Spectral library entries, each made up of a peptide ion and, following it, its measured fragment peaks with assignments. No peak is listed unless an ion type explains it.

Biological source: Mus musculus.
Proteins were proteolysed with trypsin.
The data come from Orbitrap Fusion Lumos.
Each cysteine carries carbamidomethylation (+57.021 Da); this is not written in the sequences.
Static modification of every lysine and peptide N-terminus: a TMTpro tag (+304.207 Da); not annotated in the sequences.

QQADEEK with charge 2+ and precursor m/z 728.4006
1023.523/231 [y6];
1006.496/118 [y6-NH3];
1005.478/376 [b6];
977.482/99 [a6];
895.467/423 [y5];
876.436/410 [b5];
848.441/156 [a5];
824.430/325 [y4];
747.394/973 [b4];
730.368/79 [b4-NH3];
709.404/554 [y3];
691.393/145 [y3-H2O];
632.368/340 [b3];
604.373/125 [a3];
580.362/392 [y2];
561.331/604 [b2];
533.336/232 [a2];
451.319/859 [y1];
433.272/999 [b1];
405.277/404 [a1];
305.214/752 [cleaved tag]
Match probability: 0.99